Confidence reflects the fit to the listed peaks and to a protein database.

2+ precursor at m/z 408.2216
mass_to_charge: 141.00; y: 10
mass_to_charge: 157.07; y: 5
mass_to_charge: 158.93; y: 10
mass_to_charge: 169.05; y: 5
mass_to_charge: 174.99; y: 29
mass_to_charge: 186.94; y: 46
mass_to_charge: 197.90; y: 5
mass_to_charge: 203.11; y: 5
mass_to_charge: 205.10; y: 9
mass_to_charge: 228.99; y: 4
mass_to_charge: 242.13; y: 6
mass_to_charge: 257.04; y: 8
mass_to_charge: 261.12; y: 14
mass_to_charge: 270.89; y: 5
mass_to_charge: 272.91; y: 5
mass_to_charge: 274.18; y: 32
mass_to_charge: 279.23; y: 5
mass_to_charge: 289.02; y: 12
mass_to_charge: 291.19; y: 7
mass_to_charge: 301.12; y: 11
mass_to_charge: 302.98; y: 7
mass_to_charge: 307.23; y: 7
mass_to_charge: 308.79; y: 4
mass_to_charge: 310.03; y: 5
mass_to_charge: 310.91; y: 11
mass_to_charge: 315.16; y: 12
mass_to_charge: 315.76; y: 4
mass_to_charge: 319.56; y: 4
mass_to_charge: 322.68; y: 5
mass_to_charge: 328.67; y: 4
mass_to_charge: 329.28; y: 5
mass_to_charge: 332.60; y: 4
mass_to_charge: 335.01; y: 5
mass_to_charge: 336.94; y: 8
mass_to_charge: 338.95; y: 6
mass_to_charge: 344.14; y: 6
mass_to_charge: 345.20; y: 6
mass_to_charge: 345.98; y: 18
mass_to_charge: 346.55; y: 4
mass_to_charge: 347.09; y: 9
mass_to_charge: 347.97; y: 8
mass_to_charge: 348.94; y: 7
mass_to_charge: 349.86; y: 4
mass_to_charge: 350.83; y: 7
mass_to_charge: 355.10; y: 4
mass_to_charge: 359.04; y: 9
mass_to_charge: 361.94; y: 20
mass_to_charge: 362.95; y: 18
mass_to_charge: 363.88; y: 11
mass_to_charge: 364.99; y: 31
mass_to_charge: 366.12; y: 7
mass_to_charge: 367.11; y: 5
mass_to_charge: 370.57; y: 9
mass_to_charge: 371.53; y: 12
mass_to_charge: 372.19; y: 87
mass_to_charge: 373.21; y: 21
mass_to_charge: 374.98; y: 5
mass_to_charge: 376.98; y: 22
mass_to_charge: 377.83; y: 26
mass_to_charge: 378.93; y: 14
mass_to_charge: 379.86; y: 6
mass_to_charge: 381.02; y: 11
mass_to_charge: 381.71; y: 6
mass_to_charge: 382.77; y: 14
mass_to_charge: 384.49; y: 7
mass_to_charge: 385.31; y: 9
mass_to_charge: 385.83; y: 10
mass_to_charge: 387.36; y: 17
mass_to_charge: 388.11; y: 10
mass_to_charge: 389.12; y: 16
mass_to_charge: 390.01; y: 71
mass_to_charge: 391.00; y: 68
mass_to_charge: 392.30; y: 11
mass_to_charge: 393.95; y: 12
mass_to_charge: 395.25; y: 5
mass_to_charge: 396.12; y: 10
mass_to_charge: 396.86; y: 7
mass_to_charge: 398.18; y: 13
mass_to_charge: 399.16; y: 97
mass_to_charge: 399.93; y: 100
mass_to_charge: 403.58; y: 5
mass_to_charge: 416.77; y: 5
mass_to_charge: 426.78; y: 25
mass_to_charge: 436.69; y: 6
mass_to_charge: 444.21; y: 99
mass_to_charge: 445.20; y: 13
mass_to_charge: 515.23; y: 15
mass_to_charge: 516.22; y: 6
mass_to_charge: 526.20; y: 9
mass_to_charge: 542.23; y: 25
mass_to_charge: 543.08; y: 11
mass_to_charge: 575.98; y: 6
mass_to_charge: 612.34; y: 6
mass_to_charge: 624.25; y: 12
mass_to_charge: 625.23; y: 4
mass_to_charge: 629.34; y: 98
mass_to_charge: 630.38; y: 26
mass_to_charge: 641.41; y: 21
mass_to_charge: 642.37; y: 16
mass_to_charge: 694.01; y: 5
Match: GENAGLVR
Chance of being right: 99%
Lower-ranked matches: none in contention
Mods: none; Mass error: -1.3 ppm; Bonds covered: 6 of 7; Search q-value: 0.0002; Specificity: one end was not made by the enzyme
Identified fragments: 157.07 (y1-18), 158.93 (a2), 169.05 (b2-18), 174.99 (y1), 186.94 (b2), 274.18 (y2), 301.12 (b3), 355.10 (b4-17), 372.19 (b4), 373.21 (b4 isotope), 387.36 (y3), 399.16 (prec-18^2+), 444.21 (y4), 445.20 (y4 isotope), 515.23 (y5), 516.22 (y5 isotope), 542.23 (b6), 543.08 (b6 isotope), 612.34 (y6-17), 624.25 (b7-17), 625.23 (b7-17 isotope), 629.34 (y6), 630.38 (y6 isotope), 641.41 (b7)

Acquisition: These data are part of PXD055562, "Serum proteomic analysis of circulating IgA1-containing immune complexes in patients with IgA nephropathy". Sample source (organism): Homo sapiens. The sample: material: blood serum; extract: monomeric IgA1 fraction. Enzymatic digestion was performed using trypsin. Spectra were acquired on LTQ Orbitrap Velos. Fragment m/z values are accurate only to about 0.5.